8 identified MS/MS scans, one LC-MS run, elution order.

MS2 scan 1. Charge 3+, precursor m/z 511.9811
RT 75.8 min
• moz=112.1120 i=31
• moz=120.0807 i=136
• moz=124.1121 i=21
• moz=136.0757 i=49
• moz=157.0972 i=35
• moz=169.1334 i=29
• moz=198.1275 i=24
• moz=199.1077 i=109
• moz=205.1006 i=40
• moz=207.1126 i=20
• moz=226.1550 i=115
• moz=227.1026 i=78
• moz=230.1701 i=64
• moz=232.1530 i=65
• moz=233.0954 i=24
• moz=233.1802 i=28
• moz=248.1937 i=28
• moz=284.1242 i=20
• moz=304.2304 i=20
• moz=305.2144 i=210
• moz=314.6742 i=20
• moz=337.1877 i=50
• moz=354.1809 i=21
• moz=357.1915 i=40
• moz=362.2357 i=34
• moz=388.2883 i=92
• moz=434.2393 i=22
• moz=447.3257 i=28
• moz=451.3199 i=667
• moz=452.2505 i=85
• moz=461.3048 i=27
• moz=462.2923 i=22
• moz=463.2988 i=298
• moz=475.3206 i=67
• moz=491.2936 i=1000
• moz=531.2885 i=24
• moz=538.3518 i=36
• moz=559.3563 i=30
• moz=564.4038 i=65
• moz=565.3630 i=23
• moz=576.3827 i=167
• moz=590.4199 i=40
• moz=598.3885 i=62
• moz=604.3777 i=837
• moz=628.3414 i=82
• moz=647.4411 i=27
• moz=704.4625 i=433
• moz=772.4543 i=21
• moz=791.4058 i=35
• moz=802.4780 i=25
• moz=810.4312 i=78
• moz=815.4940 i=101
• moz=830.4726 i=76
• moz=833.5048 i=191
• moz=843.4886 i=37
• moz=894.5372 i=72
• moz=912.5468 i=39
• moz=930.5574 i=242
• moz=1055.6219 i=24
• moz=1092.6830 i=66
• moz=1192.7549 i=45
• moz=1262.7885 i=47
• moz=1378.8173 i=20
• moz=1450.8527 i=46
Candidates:
1. [TMTpro]-WLPEGT[Dehydrated]LK[TMTpro], 0.90
Marked peaks: {"491.2936": "b_1", "604.3777": "b_2", "451.3199": "y_1", "704.4625": "y_4", "463.2988": "a_1", "930.5574": "y_6", "305.2144": "whole tag", "833.5048": "y_5", "576.3827": "a_2", "199.1077": "internal-PE-CO", "815.4940": "y_5-H2O", "227.1026": "internal-PE", "830.4726": "b_4", "564.4038": "y_2", "912.5468": "y_6-H2O", "647.4411": "y_3", "802.4780": "a_4", "284.1242": "internal-PEG"}

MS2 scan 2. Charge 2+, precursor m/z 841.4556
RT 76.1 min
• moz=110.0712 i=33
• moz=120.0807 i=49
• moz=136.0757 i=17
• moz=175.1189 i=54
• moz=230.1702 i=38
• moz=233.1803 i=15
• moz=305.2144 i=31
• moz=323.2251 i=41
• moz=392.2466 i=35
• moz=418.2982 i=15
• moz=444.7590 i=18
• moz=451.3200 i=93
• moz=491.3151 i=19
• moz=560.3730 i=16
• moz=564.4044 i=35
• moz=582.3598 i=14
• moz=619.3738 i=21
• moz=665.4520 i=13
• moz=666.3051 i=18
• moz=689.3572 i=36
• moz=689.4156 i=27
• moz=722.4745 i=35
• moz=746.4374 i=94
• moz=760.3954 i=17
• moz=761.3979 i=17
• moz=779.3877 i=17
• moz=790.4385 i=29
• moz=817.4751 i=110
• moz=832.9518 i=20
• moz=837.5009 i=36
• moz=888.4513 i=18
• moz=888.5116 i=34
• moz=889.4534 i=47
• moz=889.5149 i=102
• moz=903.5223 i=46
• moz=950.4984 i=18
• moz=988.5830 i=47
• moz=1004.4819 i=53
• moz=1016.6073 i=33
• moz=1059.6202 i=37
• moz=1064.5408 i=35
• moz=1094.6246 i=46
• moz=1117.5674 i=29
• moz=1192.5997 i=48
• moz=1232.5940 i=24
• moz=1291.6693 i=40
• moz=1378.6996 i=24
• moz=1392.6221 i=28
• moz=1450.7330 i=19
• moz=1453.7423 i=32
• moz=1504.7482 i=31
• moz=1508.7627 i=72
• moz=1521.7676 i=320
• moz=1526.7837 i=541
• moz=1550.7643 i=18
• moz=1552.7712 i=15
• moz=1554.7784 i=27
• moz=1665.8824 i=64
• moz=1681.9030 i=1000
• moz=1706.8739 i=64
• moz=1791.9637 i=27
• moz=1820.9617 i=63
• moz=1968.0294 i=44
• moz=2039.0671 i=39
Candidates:
1. [TMTpro]-SVQNGIIC[Carbamidomethyl]SLMR, 0.90
Marked peaks: {"1681.9030": "p", "175.1189": "y_1", "903.5223": "b_6", "392.2466": "b_1", "1016.6073": "b_7", "305.2144": "whole tag", "790.4385": "b_5", "619.3738": "b_3", "491.3151": "b_2", "666.3051": "y_5", "779.3877": "y_6"}

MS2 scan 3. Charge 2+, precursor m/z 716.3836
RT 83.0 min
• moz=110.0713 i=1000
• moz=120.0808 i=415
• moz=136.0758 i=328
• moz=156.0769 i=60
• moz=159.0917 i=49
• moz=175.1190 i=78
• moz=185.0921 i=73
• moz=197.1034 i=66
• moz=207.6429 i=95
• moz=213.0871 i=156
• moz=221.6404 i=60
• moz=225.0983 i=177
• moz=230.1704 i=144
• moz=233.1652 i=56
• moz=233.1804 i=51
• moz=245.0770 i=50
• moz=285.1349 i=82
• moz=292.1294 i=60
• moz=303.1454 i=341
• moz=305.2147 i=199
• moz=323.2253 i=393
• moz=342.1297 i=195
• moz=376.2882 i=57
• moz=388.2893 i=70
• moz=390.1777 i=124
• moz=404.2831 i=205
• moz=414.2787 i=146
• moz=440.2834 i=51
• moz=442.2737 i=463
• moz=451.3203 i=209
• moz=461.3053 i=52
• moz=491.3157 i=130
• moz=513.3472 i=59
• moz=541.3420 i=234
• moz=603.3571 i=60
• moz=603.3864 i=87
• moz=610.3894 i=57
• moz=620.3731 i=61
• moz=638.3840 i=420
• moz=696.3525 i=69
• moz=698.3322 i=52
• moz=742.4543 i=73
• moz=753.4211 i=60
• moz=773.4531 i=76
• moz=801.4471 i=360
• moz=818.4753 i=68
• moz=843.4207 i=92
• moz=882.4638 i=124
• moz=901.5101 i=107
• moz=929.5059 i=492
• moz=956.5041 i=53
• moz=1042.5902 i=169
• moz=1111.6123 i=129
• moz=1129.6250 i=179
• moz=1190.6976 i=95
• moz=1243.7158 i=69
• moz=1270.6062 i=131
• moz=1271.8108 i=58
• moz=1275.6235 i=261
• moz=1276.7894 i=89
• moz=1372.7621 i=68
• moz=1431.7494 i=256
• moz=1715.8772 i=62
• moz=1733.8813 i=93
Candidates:
1. [TMTpro]-VSFYQLSHF, 0.99
Marked peaks: {"110.0713": "imm(H)", "929.5059": "b_5", "638.3840": "b_3", "120.0808": "imm(F)", "801.4471": "b_4", "303.1454": "y_2", "136.0758": "imm(Y)", "404.2831": "b_1", "305.2147": "whole tag", "1129.6250": "b_7", "225.0983": "internal-SH", "1042.5902": "b_6", "491.3157": "b_2", "1111.6123": "b_7-H2O", "390.1777": "y_3", "901.5101": "a_5", "285.1349": "y_2-H2O", "773.4531": "a_4", "197.1034": "internal-SH-CO", "620.3731": "b_3-H2O", "292.1294": "internal-YQ", "610.3894": "a_3", "376.2882": "a_1"}

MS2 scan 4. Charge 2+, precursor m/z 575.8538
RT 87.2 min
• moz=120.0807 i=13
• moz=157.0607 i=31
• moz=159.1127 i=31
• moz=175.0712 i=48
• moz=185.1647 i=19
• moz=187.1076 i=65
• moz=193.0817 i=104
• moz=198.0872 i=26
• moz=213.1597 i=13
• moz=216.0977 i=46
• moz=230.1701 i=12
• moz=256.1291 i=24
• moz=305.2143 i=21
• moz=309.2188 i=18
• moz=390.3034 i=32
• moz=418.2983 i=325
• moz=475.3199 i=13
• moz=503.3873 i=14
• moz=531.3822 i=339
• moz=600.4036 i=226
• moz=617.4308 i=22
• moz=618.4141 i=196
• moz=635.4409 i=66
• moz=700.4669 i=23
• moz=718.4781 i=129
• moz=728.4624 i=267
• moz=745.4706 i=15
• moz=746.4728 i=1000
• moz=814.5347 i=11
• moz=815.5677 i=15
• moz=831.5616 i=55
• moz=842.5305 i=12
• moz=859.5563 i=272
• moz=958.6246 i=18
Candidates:
1. [TMTpro]-LISQIVSS, 0.99
Marked peaks: {"746.4728": "b_4", "531.3822": "b_2", "418.2983": "b_1", "859.5563": "b_5", "728.4624": "b_4-H2O", "600.4036": "b_3-H2O", "618.4141": "b_3", "718.4781": "a_4", "193.0817": "y_2", "187.1076": "internal-VS", "831.5616": "a_5", "175.0712": "y_2-H2O", "216.0977": "internal-SQ", "390.3034": "a_1", "159.1127": "internal-VS-CO", "198.0872": "internal-SQ-H2O", "305.2143": "whole tag", "185.1647": "internal-IV-CO", "958.6246": "b_6", "503.3873": "a_2", "213.1597": "internal-IV", "842.5305": "b_5-NH3"}

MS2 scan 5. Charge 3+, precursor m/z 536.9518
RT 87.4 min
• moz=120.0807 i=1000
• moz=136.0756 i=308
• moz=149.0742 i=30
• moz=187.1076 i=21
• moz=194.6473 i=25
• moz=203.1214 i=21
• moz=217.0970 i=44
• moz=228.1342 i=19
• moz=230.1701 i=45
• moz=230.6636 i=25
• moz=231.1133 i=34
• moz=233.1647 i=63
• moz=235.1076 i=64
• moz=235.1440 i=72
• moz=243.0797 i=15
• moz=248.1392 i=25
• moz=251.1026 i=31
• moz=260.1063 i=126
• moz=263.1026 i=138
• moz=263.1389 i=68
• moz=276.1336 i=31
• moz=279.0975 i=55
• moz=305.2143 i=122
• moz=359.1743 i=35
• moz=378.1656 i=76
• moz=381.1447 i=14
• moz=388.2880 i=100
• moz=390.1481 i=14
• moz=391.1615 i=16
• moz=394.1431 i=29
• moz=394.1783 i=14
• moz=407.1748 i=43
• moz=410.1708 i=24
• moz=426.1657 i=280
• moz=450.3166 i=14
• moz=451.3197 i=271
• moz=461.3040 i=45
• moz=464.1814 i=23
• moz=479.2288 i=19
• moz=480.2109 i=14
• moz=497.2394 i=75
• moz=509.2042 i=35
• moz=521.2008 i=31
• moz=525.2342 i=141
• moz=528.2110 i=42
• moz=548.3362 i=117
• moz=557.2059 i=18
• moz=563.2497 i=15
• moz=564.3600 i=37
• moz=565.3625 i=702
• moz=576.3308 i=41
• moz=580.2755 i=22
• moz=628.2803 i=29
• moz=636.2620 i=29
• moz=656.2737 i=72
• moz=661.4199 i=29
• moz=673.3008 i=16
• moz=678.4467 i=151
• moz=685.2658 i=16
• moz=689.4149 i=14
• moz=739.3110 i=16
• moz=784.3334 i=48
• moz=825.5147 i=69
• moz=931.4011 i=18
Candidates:
1. FDYVMQFLNK[TMTpro], 0.99
Marked peaks: {"120.0807": "imm(F)", "565.3625": "y_2", "136.0756": "imm(Y)", "426.1657": "b_3", "451.3197": "y_1", "678.4467": "y_3", "525.2342": "b_4", "263.1026": "b_2", "260.1063": "internal-MQ", "305.2143": "whole tag", "548.3362": "y_2-NH3", "378.1656": "internal-DYV", "497.2394": "a_4", "235.1440": "internal-YV-CO", "656.2737": "b_5", "825.5147": "y_4", "263.1389": "internal-YV", "235.1076": "a_2", "279.0975": "internal-DY", "784.3334": "b_6", "407.1748": "internal-MQF", "509.2042": "internal-DYVM", "359.1743": "internal-VMQ", "251.1026": "internal-DY-CO", "276.1336": "internal-QF", "661.4199": "y_3-NH3", "628.2803": "a_5", "248.1392": "internal-QF-CO", "228.1342": "internal-LN", "931.4011": "b_7", "394.1783": "internal-YVM"}

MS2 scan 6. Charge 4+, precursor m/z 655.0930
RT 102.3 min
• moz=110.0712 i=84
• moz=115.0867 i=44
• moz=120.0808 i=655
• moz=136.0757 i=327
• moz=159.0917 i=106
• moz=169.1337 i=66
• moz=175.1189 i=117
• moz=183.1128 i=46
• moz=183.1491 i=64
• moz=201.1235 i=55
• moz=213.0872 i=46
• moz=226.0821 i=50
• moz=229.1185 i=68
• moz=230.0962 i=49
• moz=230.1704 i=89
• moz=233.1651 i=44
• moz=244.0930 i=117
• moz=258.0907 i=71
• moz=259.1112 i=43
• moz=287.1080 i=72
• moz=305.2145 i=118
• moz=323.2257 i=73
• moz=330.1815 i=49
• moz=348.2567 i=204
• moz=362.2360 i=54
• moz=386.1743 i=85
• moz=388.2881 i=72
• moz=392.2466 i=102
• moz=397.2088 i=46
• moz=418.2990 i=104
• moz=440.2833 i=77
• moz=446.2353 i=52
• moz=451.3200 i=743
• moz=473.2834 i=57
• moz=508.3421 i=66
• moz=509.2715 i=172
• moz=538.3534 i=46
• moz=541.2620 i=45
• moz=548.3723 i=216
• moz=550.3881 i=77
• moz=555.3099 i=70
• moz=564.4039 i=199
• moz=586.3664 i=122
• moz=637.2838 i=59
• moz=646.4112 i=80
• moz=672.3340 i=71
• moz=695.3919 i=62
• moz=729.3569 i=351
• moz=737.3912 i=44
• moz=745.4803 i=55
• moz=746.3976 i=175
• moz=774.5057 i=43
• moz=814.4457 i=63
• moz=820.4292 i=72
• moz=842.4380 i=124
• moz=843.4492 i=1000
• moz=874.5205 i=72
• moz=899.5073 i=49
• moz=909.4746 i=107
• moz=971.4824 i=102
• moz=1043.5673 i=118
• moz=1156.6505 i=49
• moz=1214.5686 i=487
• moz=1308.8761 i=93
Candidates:
1. [TMTpro]-GM[Oxidation]YGIENEVFLSLPC[Carbamidomethyl]ILNAR with an M+1 precursor, 0.99
Marked peaks: {"843.4492": "y_7", "120.0808": "imm(F)", "1214.5686": "b_8", "729.3569": "b_4", "136.0757": "imm(Y)", "746.3976": "y_6", "509.2715": "b_2", "842.4380": "b_5", "586.3664": "y_5", "305.2145": "whole tag", "1043.5673": "y_9", "175.1189": "y_1", "244.0930": "internal-EN", "971.4824": "b_6", "258.0907": "internal-PC[Carbamidomethyl]", "672.3340": "b_3", "229.1185": "internal-EV", "814.4457": "a_5", "473.2834": "y_4", "201.1235": "internal-LS", "362.2360": "b_1", "226.0821": "internal-EN-H2O", "230.0962": "internal-PC[Carbamidomethyl]-CO", "1156.6505": "y_10", "183.1128": "internal-LS-H2O"}

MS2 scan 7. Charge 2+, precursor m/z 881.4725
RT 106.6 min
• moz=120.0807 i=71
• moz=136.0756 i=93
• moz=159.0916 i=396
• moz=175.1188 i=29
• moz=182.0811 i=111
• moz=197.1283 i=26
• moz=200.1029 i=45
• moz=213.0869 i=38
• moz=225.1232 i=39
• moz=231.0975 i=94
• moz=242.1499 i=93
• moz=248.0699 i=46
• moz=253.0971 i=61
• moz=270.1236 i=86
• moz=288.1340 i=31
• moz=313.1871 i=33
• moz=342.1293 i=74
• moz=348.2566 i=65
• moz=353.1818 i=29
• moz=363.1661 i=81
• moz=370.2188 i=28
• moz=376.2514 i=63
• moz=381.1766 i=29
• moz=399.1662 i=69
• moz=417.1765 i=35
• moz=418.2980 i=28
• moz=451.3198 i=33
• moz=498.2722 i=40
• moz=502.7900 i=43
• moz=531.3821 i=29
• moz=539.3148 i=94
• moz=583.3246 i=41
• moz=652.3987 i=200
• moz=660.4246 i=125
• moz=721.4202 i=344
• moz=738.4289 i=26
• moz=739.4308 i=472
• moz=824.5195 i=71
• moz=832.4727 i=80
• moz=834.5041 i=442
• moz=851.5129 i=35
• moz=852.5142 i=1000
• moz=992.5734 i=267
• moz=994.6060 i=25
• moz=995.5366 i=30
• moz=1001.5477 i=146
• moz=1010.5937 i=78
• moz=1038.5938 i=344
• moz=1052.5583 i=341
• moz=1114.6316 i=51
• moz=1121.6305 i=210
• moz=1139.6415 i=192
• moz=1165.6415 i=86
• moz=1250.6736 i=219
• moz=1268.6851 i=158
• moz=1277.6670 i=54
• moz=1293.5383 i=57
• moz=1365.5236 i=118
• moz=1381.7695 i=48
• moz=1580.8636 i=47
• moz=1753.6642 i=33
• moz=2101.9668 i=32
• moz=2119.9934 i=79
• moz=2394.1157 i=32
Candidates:
1. [TMTpro]-AYLSIWTELQAY, 0.99
Marked peaks: {"852.5142": "b_5", "739.4308": "b_4", "834.5041": "b_5-H2O", "159.0916": "imm(W)", "1038.5938": "b_6", "721.4202": "b_4-H2O", "1250.6736": "b_8-H2O", "1121.6305": "b_7-H2O", "652.3987": "b_3", "1139.6415": "b_7", "1268.6851": "b_8", "182.0811": "y_1", "539.3148": "b_2", "231.0975": "internal-TE", "242.1499": "internal-LQ", "136.0756": "imm(Y)", "270.1236": "internal-WT-H2O", "363.1661": "y_3-H2O", "1010.5937": "a_6", "824.5195": "a_5", "399.1662": "internal-WTE-H2O", "348.2566": "a_1", "376.2514": "b_1", "1381.7695": "b_9", "1580.8636": "b_11", "200.1029": "internal-QA", "213.0869": "internal-TE-H2O", "417.1765": "internal-WTE", "313.1871": "internal-LQA", "288.1340": "internal-WT", "381.1766": "y_3"}

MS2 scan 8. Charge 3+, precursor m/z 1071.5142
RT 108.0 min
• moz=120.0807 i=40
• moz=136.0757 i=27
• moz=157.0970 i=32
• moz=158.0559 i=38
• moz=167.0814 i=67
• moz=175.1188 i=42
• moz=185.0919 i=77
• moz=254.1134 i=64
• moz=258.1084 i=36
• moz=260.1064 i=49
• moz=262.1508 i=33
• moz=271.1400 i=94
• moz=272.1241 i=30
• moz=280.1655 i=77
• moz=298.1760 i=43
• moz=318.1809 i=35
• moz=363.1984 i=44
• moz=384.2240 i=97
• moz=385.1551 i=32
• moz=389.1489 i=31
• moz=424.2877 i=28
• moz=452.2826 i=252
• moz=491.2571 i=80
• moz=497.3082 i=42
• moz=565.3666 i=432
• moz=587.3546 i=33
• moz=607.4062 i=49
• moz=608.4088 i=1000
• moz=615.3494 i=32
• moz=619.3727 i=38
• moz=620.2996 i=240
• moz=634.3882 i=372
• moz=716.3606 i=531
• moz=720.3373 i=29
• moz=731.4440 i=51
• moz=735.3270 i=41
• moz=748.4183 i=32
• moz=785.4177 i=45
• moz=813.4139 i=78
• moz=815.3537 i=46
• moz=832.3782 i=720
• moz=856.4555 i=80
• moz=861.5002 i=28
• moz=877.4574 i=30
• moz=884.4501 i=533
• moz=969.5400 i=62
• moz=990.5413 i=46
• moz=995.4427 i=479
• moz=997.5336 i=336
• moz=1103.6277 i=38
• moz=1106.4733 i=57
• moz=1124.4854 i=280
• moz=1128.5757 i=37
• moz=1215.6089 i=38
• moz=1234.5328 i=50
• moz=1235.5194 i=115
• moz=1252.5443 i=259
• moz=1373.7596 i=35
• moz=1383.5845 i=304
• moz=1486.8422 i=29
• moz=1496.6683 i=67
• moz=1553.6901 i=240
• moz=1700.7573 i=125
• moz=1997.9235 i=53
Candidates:
1. [TMTpro]-FLC[Trioxidation]PAIMSPSLFGLMQEYPDEQTSR, 0.90
Marked peaks: {"832.3782": "y_7", "884.4501": "b_5", "716.3606": "b_3", "995.4427": "y_8", "565.3666": "b_2", "997.5336": "b_6", "1383.5845": "y_11", "1124.4854": "y_9", "1252.5443": "y_10", "452.2826": "b_1", "1553.6901": "y_13", "620.2996": "y_5", "1700.7573": "y_14", "1235.5194": "y_10-NH3", "856.4555": "a_5", "491.2571": "y_4", "813.4139": "b_4", "280.1655": "internal-PSL-H2O", "185.0919": "internal-SP", "1496.6683": "y_12", "167.0814": "internal-SP-H2O", "254.1134": "internal-SPS-H2O", "969.5400": "a_6", "1106.4733": "y_9-H2O", "1997.9235": "y_17", "1234.5328": "y_10-H2O", "260.1064": "internal-MQ", "815.3537": "y_7-NH3", "785.4177": "a_4", "363.1984": "y_3", "298.1760": "internal-PSL", "175.1188": "y_1", "735.3270": "y_6", "120.0807": "imm(F)", "1215.6089": "b_8", "1128.5757": "b_7", "258.1084": "internal-QE", "318.1809": "internal-LFG", "262.1508": "y_2", "157.0970": "internal-SP-CO", "615.3494": "internal-PSLFGL", "389.1489": "internal-MQE", "272.1241": "internal-SPS", "424.2877": "a_1", "136.0757": "imm(Y)"}

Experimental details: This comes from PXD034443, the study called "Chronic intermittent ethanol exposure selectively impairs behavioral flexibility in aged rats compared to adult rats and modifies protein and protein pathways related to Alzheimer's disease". This one is from Rattus norvegicus. Conditions of this sample: material: hippocampus; time: young adult (8 weeks old at start); tmt mix: ethanol gavage and water gavage rats; fraction: 13. Digestion protease: trypsin. Acquired on Q Exactive HF.